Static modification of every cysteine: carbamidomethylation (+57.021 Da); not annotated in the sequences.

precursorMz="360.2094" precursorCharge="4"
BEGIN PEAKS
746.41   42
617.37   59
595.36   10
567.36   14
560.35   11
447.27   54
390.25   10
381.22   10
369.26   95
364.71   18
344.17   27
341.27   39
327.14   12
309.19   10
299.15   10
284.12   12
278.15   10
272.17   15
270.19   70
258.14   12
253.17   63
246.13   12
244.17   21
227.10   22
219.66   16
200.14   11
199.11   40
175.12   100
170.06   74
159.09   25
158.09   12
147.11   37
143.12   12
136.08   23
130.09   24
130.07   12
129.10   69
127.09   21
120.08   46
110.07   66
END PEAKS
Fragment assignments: {"175.12": "y1", "390.25": "y3", "447.27": "y4", "560.35": "y5", "617.37": "y6", "309.19": "y6++", "746.41": "y7", "270.19": "b2", "369.26": "b3", "595.36": "b5", "158.09": "y1-NH3", "364.71": "y7-H2O++", "253.17": "b2-NH3", "127.09": "b2-NH3++", "341.27": "a3", "567.36": "a5", "199.11": "internal PE-CO", "227.10": "internal PE", "258.14": "internal LGS", "284.12": "internal PEG"}
Proposed peptide: LRVPEPEGLGSKR, probability 99%
Modifications: none
Monoisotopic mass: 1436.8100 Da
Mass error: -1.0 ppm
Intensity explained: 57%
Species: Mus musculus
Neutral mass: 1436.808 Da
Order taken from the database: L1-R2, P4-E5, S11-K12

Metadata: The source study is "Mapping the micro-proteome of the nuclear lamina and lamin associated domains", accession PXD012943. The sample originates from Mus musculus. Protein cleavage by trypsin. Instrument used: LTQ Orbitrap. Fragmentation used: HCD.